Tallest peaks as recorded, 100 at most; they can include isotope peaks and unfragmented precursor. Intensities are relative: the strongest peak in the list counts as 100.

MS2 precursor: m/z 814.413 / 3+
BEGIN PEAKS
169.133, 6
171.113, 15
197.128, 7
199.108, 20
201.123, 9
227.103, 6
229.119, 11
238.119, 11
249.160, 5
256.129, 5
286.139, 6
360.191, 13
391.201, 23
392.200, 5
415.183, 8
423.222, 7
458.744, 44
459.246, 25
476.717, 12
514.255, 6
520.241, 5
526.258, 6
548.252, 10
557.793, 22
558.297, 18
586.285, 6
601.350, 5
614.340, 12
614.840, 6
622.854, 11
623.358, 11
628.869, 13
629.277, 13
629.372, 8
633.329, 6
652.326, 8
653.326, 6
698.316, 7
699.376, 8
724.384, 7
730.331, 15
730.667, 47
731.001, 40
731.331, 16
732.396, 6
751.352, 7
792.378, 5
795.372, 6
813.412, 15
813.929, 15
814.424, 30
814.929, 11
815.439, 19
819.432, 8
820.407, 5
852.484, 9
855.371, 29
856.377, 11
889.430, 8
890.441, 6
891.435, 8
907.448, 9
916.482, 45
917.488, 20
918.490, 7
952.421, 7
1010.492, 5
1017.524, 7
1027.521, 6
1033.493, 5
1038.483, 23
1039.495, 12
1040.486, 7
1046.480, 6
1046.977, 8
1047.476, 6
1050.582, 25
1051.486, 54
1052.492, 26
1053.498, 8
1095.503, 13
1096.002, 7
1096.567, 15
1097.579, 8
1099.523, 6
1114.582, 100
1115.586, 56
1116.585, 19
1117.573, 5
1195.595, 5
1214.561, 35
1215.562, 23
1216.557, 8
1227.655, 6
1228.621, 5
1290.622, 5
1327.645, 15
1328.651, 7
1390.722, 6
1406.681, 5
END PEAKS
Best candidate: VEGEVDPEPVYIPTPSVIEPM[Oxidation]K
Est. probability: 99%
Mods: oxidation on M21 | Cleavages seen: 17 of 21 | From protein: MAX gene-associated protein (MGA, Q8IWI9) | Taxon: Homo sapiens | Precursor neutral mass: 2440.217 Da | Order not fixed by the main ion series: V1-E2, P7-E8, P20-K22
Identified fragments:
* 169.13 = internal-PV-CO
* 171.11 = internal-PT-CO
* 197.13 = internal-PV
* 199.11 = internal-PT
* 201.12 = a2+
* 227.10 = internal-PE
* 229.12 = b2+
* 286.14 = b3+
* 360.19 = internal-PVY
* 391.20 = y3+
* 392.20 = y3+ isotope
* 415.18 = b4+
* 423.22 = internal-PEPV
* 458.74 = y8++
* 459.25 = y8++ isotope
* 514.26 = b5+
* 520.24 = y4+
* 557.79 = y10++
* 558.30 = y10++ isotope
* 586.29 = internal-PEPVY
* 614.34 = y11++
* 614.84 = y11++ isotope
* 629.28 = b6+
* 633.33 = y5+
* 699.38 = internal-PEPVYI
* 732.40 = y6+
* 819.43 = y7+
* 852.48 = y8-CH4SO+
* 855.37 = b8+
* 856.38 = b8+ isotope
* 916.48 = y8+
* 917.49 = y8+ isotope
* 918.49 = y8+ 2nd isotope
* 952.42 = b9+
* 1017.52 = y9+
* 1033.49 = b10-H2O+
* 1050.58 = y10-CH4SO+
* 1051.49 = b10+
* 1052.49 = b10+ isotope
* 1053.50 = b10+ 2nd isotope
* 1096.57 = y10-H2O+
* 1097.58 = y10-H2O+ isotope
* 1114.58 = y10+
* 1115.59 = y10+ isotope
* 1116.59 = y10+ 2nd isotope
* 1214.56 = b11+
* 1215.56 = b11+ isotope
* 1216.56 = b11+ 2nd isotope
* 1227.66 = y11+
* 1327.65 = b12+
* 1328.65 = b12+ isotope
* 1390.72 = y12+
* 1406.68 = b13-H2O+

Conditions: The sample analysed here came from Homo sapiens. The protease used was trypsin. Note that fragmentation was by HCD.